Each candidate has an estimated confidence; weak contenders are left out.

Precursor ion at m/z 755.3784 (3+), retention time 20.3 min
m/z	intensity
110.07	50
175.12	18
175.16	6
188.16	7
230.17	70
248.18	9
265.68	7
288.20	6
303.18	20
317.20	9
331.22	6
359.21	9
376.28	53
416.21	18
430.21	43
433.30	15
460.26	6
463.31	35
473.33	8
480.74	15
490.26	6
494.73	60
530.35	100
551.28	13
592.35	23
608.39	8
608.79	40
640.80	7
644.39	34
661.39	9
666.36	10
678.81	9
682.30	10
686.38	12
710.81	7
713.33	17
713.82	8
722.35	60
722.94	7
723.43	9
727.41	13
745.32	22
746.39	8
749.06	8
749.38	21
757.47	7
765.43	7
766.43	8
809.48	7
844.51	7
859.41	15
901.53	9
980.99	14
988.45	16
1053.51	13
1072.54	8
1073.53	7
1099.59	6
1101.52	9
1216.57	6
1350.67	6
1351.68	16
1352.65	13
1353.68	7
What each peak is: 376.28 -> y1 | 433.30 -> y2 | 530.35 -> y3 | 265.68 -> y3++ | 644.39 -> y4 | 757.47 -> y5 | 844.51 -> y6 | 901.53 -> y7 | 331.22 -> b1 | 460.26 -> b2 | 722.35 -> b4 | 859.41 -> b5 | 430.21 -> b5++ | 988.45 -> b6 | 494.73 -> b6++ | 1101.52 -> b7 | 551.28 -> b7++ | 1216.57 -> b8 | 608.79 -> b8++ | 682.30 -> b9++ | 710.81 -> b10++ | 1099.59 -> y9-CH4SO | 745.32 -> b11-H2O++ | 749.38 -> precursor-H2O+++ | 110.07 -> imm H | 230.17 -> intact tag
Sequence: [+229.1629]-TEFDHEIDM[+15.9949]GSLNPGK[+229.1629] (99%)
Chemical formula: C92[13C]8H156N22[15N]2O33S
Precursor error: -2.8 ppm
Taxon: Gallus gallus

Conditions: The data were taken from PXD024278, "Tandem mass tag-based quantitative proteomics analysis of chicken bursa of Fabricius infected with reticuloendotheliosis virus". Species: Gallus gallus. Experimental condition: strain: specific-pathogen-free chicken; material: bursa of Fabricius; fraction: 8. Enzymatic digestion was performed using trypsin. Spectra were acquired by HCD fragmentation; the instrument was Q Exactive Plus.